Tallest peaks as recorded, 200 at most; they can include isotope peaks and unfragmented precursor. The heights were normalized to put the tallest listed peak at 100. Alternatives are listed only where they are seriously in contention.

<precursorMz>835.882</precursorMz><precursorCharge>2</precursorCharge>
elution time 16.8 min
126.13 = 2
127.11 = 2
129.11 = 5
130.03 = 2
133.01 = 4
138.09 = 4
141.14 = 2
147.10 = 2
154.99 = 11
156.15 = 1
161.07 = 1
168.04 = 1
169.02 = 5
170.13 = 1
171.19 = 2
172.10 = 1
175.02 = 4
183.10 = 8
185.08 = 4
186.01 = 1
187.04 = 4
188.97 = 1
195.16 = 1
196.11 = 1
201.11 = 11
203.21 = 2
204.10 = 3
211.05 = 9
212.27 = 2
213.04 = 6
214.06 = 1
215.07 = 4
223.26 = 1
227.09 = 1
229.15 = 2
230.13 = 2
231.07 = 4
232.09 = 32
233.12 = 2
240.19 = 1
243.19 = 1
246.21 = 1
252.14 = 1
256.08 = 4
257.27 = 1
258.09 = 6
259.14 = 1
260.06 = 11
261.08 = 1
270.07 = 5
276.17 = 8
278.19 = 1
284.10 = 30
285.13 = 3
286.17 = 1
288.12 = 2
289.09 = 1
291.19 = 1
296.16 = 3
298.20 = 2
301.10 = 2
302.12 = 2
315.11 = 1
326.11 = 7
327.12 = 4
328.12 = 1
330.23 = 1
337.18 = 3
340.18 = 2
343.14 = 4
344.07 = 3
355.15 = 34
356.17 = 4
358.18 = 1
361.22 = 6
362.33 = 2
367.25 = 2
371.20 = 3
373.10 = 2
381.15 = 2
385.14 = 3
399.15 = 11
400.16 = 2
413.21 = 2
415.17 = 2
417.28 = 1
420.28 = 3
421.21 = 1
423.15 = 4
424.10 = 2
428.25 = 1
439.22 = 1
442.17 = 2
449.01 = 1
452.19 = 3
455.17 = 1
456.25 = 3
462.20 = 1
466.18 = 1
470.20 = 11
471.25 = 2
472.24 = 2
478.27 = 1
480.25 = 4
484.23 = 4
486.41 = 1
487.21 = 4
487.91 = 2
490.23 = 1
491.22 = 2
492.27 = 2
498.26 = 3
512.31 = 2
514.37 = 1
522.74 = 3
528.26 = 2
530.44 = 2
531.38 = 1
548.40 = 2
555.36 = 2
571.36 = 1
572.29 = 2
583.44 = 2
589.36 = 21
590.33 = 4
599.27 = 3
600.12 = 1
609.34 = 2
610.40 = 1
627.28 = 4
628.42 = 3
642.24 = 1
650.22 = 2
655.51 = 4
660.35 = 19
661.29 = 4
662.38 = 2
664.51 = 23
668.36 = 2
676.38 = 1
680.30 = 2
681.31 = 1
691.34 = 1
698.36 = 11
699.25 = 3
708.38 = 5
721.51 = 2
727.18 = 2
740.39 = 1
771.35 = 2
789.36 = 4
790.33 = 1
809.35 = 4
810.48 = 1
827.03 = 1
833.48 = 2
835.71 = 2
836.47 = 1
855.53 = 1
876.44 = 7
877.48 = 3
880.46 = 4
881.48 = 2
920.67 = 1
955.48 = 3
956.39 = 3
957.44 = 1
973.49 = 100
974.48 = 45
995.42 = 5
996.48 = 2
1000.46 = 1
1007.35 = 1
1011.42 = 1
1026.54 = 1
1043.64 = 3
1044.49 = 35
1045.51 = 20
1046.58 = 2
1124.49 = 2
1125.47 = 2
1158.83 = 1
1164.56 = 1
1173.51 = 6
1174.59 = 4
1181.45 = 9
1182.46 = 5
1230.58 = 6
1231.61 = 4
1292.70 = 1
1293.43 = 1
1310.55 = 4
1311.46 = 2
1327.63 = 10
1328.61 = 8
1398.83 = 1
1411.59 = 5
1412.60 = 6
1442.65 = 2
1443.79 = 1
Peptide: EVDPGEAPSEAPSETR
Match probability: 99%
Monoisotopic mass: 1669.7431 Da | Matched intensity: 48%
Fragment ions: 973.49 y9 | 974.48 y9 iso1 | 1044.49 y10 | 664.51 y13 2+ | 589.36 y5 | 1045.51 y10 iso1 | 660.35 y6 | 201.11 a2 | 698.36 b7 | 470.20 a5 | 1327.63 y13 | 211.05 b2-H2O | 276.17 y2 | 1328.61 y13 iso1 | 876.44 y8 | 326.11 b3-H2O | 258.09 y2-H2O | 1230.58 y12 | 1173.51 y11 | 590.33 y5 iso1 | 480.25 b5-H2O | 1231.61 y12 iso1 | 175.02 y1 | 661.29 y6 iso1 | 1174.59 y11 iso1 | 487.21 y9 2+ | 789.36 y7 | 423.15 b4-H2O | 627.28 b6 | 699.25 b7 iso1 | 522.74 y10 2+ | 599.27 a6 | 877.48 y8 iso1 | 955.48 y9-H2O | 498.26 b5 | 680.30 b7-H2O | 572.29 y5-NH3 | 492.27 y4 | 790.33 y7 iso1

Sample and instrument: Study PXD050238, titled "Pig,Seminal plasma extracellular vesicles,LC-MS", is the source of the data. The sample was prepared from Sus scrofa domesticus. Sample conditions: strain: Yorkshire; material: seminal plasma extracellular vesicles; extract: ultracentrifugation-isolated vesicles, urea lysis, FASP trypsin digest. Protease: trypsin. Mass spectrometer Orbitrap Fusion, fragmentation HCD. Fragment tolerance: 0.5 m/z.